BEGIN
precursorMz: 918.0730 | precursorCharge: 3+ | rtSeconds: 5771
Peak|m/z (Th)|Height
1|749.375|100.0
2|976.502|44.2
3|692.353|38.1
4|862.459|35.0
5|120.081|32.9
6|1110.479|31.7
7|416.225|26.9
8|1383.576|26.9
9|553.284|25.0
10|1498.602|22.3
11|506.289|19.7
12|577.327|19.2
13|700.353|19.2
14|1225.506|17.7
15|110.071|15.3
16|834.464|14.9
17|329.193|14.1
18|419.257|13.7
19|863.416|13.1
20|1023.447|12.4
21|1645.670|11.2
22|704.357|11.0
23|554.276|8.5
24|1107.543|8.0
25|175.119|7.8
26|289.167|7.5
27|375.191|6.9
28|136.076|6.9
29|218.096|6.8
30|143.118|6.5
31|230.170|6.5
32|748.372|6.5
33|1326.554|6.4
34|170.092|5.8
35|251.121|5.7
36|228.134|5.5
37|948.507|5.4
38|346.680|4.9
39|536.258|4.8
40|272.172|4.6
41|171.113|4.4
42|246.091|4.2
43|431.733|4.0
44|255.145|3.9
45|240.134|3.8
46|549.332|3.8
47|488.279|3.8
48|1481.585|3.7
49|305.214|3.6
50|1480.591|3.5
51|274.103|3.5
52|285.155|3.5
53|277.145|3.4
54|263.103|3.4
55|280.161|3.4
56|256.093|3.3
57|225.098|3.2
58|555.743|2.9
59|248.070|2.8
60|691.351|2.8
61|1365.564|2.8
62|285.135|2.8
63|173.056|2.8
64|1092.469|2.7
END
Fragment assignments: 110.07 immonium H; 120.08 immonium F; 136.08 immonium Y; 143.12 internal-GL-CO; 171.11 internal-GL; 173.06 internal-DG; 175.12 y1; 218.10 internal-NM-CO; 225.10 internal-HS; 228.13 internal-LN; 246.09 internal-NM; 248.07 internal-SC[+57.0215]; 255.15 y2-NH3; 256.09 internal-SAD-H2O; 263.10 internal-FD; 272.17 y2; 274.10 internal-SAD; 277.15 y5 2+; 285.14 internal-FH; 285.16 internal-GLN; 305.21 tag ion; 329.19 y3; 416.23 y4; 419.26 b1; 488.28 b2-H2O; 506.29 b2; 536.26 y5-NH3; 549.33 a3; 553.28 y5; 555.74 y9 2+; 577.33 b3; 692.35 b4; 700.35 y6; 749.38 b5; 834.46 a6; 862.46 b6; 863.42 y7; 948.51 a7; 976.50 b7; 1023.45 y8; 1092.47 y9-H2O; 1107.54 b8; 1110.48 y9; 1225.51 y10; 1326.55 y11; 1365.56 y12-H2O; 1383.58 y12; 1480.59 y13-H2O; 1481.59 y13-NH3; 1498.60 y13; 1645.67 y14
Match: [+304.2071]-NSADGLNMFDGTDSC[+57.0215]YFHSGPR [0.99]
Mods: a TMTpro tag on the N-terminus and carbamidomethylation on C15; Error: -0.2 ppm; Matched intensity: 90%; Bonds covered: 21 of 21; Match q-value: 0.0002; From protein: 1,4-alpha-glucan-branching enzyme (GBE1, Q04446); Order taken from the database: none

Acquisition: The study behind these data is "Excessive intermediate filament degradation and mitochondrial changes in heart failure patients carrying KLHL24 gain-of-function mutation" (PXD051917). The sample analysed here came from Homo sapiens. Protease used: trypsin. The spectra come from Orbitrap Exploris 480, and fragmentation was by HCD.